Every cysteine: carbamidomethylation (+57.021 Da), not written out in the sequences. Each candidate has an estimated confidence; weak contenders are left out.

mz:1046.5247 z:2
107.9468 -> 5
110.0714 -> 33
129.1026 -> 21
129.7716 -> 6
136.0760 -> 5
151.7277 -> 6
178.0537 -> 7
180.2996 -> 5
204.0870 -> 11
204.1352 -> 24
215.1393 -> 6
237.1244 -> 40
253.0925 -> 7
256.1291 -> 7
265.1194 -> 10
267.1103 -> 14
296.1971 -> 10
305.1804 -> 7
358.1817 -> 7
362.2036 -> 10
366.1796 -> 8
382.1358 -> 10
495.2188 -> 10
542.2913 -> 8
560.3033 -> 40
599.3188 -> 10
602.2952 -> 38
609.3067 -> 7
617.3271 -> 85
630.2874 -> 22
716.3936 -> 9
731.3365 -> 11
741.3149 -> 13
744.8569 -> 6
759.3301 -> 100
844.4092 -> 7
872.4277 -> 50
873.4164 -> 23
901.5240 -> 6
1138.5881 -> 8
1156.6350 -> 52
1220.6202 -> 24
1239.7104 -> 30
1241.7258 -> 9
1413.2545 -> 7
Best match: TYLDHEIPM(+15.99)LFVGPTGTGK, probability 99%
Chemical formula: C95H146N22O29S
Monoisotopic mass: 2091.0347 Da
Error: +0.1 ppm
Share of listed intensity explained: 81%
Bond coverage: 10 of 18
Protein's organism: Homo sapiens
Precursor neutral mass: 2091.035 Da
Peak assignments: b(6) = 759.3301, y(7) = 617.3271, y(12)-CH4SO = 1156.6350, b(7) = 872.4277, y(6) = 560.3033, a(2) = 237.1244, a(5) = 602.2952, imm(H) = 110.0714, y(12) = 1220.6202, y(2) = 204.1352, b(5) = 630.2874, y(1)-H2O = 129.1026, internal HE = 267.1103, b(6)-H2O = 741.3149, a(6) = 731.3365, internal DHE = 382.1358, internal LDHE = 495.2188, y(4) = 362.2036, b(2) = 265.1194, y(7)-H2O = 599.3188, y(8) = 716.3936, internal LDH = 366.1796, y(6)-H2O = 542.2913, internal IPM(+15.99) = 358.1817, internal GPT = 256.1291, internal DH = 253.0925, y(3) = 305.1804, imm(Y) = 136.0760

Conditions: Organism: Homo sapiens. Sample conditions: material: ejaculated spermatozoa. Protein digestion was performed with trypsin. Fragmentation mode: HCD.